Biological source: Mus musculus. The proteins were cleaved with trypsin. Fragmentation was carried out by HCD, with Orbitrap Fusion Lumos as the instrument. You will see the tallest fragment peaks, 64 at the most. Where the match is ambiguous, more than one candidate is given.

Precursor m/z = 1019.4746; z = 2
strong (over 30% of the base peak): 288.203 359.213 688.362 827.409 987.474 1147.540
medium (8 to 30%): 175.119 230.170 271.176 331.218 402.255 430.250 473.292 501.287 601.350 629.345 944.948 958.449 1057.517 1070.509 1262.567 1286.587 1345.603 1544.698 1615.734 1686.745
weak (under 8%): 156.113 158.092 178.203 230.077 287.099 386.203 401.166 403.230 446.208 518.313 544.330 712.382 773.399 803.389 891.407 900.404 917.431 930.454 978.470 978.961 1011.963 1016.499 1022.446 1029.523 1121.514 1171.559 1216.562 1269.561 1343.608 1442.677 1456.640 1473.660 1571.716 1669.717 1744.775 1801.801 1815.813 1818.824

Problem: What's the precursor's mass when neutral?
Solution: Evaluating 2 × (m/z − 1.00728) gives 2036.935 Da.

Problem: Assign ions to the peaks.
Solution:
  288.203 y2
  688.362 y6
  987.474 precursor-CH4SO++
  827.409 b6-CH4SO
  1147.540 y10
  359.213 b1
  501.287 b3
  430.250 b2
  629.345 b4
  230.170 cleaved tag
  1286.587 b10-CH4SO
  958.449 b7-CH4SO
  175.119 y1
  331.218 a1
  601.350 a4
  1615.734 y15-CH4SO
  1057.517 b8-CH4SO
  1345.603 y12-CH4SO
  1262.567 y11
  402.255 a2
  1686.745 b14-CH4SO
  1544.698 y14-CH4SO
  473.292 a3
  271.176 y2-NH3
  403.230 y3
  1016.499 y9
  891.407 b6
  712.382 b5-CH4SO
  917.431 y8
  1171.559 b9-CH4SO
  1473.660 y13-CH4SO
  158.092 y1-NH3
  1022.446 b7
  1343.608 b11-CH4SO
  900.404 y8-NH3
  803.389 y7
  287.099 internal NDG
  1121.514 b8
  1442.677 b12-CH4SO
  401.166 internal DGVE
  386.203 y3-NH3
  230.077 internal ND
  1571.716 b13-CH4SO

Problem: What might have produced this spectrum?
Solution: [TMT6plex]-EAAQM[Oxidation]DMVNDGVEDLR, 99%